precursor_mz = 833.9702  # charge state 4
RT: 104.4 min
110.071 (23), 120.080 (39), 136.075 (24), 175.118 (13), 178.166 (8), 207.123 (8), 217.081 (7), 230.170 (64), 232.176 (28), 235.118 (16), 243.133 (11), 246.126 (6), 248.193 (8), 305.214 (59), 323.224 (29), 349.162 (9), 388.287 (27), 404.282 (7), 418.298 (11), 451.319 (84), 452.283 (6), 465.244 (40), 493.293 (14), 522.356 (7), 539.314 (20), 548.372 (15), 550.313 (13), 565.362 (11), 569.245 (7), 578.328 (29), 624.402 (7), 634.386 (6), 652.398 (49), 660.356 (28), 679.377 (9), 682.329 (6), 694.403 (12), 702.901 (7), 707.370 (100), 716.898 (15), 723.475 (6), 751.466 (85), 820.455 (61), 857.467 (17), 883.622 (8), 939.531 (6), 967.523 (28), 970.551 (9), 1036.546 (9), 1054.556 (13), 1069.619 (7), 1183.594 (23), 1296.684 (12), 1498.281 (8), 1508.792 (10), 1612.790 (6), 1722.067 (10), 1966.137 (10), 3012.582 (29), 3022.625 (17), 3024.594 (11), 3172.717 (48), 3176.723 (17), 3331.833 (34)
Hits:
- [+304.2071]-C[+57.0215]LELFSELAEDK[+304.2071]ENYK[+304.2071]K[+304.2071]: 0.99
Mods: a TMTpro tag on the N-terminus, carbamidomethylation on C1, a TMTpro tag on K12, a TMTpro tag on K16 and a TMTpro tag on K17 | Molecular formula: C125[13C]28H246N26[15N]8O44S | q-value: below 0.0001 | Protein's organism: Mus musculus | Precursor neutral mass: 3331.852 Da
Matched peaks:
110.071 (23) ?, 120.080 (39) immonium F, 136.075 (24) immonium Y, 175.118 (13) ?, 178.166 (8) ?, 207.123 (8) ?, 217.081 (7) ?, 230.170 (64) ?, 232.176 (28) ?, 235.118 (16) ?, 243.133 (11) ?, 246.126 (6) ?, 248.193 (8) ?, 305.214 (59) cleaved tag, 323.224 (29) ?, 349.162 (9) ?, 388.287 (27) ?, 404.282 (7) ?, 418.298 (11) ?, 451.319 (84) y1, 452.283 (6) ?, 465.244 (40) b1, 493.293 (14) ?, 522.356 (7) ?, 539.314 (20) ?, 548.372 (15) ?, 550.313 (13) ?, 565.362 (11) ?, 569.245 (7) ?, 578.328 (29) b2, 624.402 (7) ?, 634.386 (6) ?, 652.398 (49) ?, 660.356 (28) ?, 679.377 (9) a3, 682.329 (6) ?, 694.403 (12) ?, 702.901 (7) ?, 707.370 (100) b3, 716.898 (15) ?, 723.475 (6) ?, 751.466 (85) ?, 820.455 (61) b4, 857.467 (17) ?, 883.622 (8) y2, 939.531 (6) a5, 967.523 (28) b5, 970.551 (9) ?, 1036.546 (9) b6-H2O, 1054.556 (13) b6, 1069.619 (7) ?, 1183.594 (23) b7, 1296.684 (12) b8, 1498.281 (8) ?, 1508.792 (10) ?, 1612.790 (6) ?, 1722.067 (10) y6, 1966.137 (10) y8, 3012.582 (29) ?, 3022.625 (17) ?, 3024.594 (11) ?, 3172.717 (48) ?, 3176.723 (17) ?, 3331.833 (34) ?

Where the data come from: The sample was sourced from Mus musculus. Recorded for this sample: material: chondrocytes; extract: total protein (unenriched); fraction: 09. Proteins were cut into peptides with trypsin. The measurements were made on Orbitrap Fusion Lumos.